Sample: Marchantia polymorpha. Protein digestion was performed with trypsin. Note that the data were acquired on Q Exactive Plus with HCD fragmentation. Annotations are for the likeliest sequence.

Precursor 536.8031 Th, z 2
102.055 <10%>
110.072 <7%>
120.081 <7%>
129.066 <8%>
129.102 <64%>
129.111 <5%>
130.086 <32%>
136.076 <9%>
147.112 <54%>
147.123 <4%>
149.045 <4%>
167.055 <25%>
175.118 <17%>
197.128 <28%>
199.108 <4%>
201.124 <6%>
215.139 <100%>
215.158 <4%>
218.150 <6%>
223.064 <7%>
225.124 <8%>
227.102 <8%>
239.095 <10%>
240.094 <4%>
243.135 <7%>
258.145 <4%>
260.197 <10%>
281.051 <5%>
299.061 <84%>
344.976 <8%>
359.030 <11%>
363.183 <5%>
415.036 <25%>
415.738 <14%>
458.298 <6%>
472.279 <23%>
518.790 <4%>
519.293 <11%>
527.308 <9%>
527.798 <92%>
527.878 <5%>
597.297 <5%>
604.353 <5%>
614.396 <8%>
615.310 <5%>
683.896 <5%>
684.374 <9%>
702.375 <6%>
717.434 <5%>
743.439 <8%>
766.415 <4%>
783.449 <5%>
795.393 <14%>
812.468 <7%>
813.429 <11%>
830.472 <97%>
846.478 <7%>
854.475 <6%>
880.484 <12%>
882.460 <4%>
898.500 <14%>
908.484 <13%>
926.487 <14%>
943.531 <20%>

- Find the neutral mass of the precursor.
  The m/z less the proton mass (1.00728), all multiplied by 2, is 1071.592 Da.

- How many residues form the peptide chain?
  The peptide is 9 residues long.

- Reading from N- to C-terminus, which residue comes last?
  Lysine, written K.

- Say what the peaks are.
  102.055: a(1)
129.102: y(1)-H2O
130.086: y(1)-NH3
147.112: y(1)
199.108: int(PT)
201.124: int(IS)
215.139: a(2)
225.124: b(2)-H2O
243.135: b(2)
260.197: y(2)
415.738: y(7)++
458.298: y(4)
472.279: y(8)++
527.798: parent-H2O++
597.297: b(5)-H2O
614.396: y(5)
615.310: b(5)
743.439: y(6)
795.393: b(7)-H2O
812.468: y(7)-H2O
830.472: y(7)
898.500: a(8)
908.484: b(8)-H2O
926.487: b(8)

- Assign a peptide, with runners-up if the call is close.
  EISERPTLK (99%)

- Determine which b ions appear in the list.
  b2, b5 and b8.

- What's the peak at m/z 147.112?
  At m/z 147.112 the ion is y(1), which denotes the last residue (K), charge 1+.